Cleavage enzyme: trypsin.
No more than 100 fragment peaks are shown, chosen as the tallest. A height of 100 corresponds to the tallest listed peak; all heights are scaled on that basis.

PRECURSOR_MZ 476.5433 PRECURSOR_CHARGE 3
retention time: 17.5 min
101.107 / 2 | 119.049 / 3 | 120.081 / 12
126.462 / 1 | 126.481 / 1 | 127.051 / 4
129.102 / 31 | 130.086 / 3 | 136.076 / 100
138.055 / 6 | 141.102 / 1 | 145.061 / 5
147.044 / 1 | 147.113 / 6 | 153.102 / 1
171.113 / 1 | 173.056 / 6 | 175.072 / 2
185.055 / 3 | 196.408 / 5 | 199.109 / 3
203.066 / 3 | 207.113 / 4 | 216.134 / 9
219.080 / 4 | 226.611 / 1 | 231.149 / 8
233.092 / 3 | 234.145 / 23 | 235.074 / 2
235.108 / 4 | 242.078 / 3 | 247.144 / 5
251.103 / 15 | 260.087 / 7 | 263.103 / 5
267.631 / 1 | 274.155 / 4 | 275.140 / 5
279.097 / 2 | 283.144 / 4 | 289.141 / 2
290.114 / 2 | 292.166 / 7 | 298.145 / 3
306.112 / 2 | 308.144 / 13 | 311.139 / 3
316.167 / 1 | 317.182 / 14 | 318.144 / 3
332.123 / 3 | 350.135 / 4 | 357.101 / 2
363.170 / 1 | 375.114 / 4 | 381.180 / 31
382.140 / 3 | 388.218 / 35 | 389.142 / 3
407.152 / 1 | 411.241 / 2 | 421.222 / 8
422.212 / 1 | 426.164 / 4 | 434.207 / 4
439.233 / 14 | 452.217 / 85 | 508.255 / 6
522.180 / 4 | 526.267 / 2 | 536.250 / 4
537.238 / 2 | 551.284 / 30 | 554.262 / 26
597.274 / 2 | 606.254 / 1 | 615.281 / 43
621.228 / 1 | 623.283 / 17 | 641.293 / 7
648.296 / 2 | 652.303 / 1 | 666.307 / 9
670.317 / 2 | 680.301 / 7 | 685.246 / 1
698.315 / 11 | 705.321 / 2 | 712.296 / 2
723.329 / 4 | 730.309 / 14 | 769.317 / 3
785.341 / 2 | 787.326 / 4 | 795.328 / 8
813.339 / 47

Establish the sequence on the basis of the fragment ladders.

The precursor at m/z 476.5433 with charge 3+ has a neutral mass of 1426.608 Da.

From the C-terminus, the y series, with water plus one proton (19.018) as its origin:
y1 147.113: +128.095 = K
y2 234.145: +87.032 = S
y3 381.180: +147.035 = M(+15.99)
y4 452.217: +71.037 = A
y5 615.281: +163.064 = Y
y6 730.309: +115.028 = D
y7 787.326: +57.017 = G
Difference between MH+ and the last y ion: 640.29 = a gap (residues unknown)

The b series is read from the N-terminus and starts from a proton (1.007):
b2 292.166: +291.159 = a gap, perhaps K + Y
b3 439.233: +147.067 = F
b4 554.262: +115.029 = D
b5 641.293: +87.031 = S
b6 698.315: +57.022 = G
b7 813.339: +115.024 = D

These steps get as far as {291.159}FDSGDYAM[+15.9949]SK, leaving the gaps open.

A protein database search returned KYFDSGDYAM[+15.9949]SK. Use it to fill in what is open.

- KY: calculated 291.158, observed 291.159
Peptide mass: 1426.607 Da (calculated).

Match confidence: 99%
Annotated peaks: 101.107 a_1; 120.081 immonium F; 127.051 internal SG-18; 129.102 y_1-18; 130.086 y_1-17; 136.076 immonium Y; 145.061 internal SG; 147.113 y_1; 173.056 internal GD; 175.072 internal DS-28; 185.055 internal DS-18; 203.066 internal DS; 207.113 internal YA-28; 216.134 y_2-18; 219.080 internal AM[+15.9949]; 226.611 y_4^2; 234.145 y_2; 235.074 internal M[+15.9949]S; 235.108 internal YA; 242.078 internal DSG-18; 251.103 internal DY-28; 260.087 internal DSG; 263.103 internal FD; 274.155 b_2-18; 275.140 b_2-17; 279.097 internal DY; 283.144 internal YF-28; 292.166 b_2; 306.112 internal AM[+15.9949]S; 308.144 y_5^2; 311.139 internal YF; 317.182 y_3-64; 332.123 internal FDS-18; 350.135 internal FDS; 363.170 y_3-18; 375.114 internal DSGD; 381.180 y_3; 382.140 internal YAM[+15.9949]; 388.218 y_4-64; 407.152 internal FDSG; 411.241 a_3; 421.222 b_3-18; 426.164 internal YFD; 434.207 y_4-18; 439.233 b_3; 452.217 y_4; 526.267 a_4; 536.250 b_4-18; 537.238 b_4-17; 551.284 y_5-64; 554.262 b_4; 597.274 y_5-18; 615.281 y_5; 623.283 b_5-18; 641.293 b_5; 666.307 y_6-64; 670.317 a_6; 680.301 b_6-18; 698.315 b_6; 712.296 y_6-18; 723.329 y_7-64; 730.309 y_6; 769.317 y_7-18; 785.341 a_7; 787.326 y_7; 795.328 b_7-18; 813.339 b_7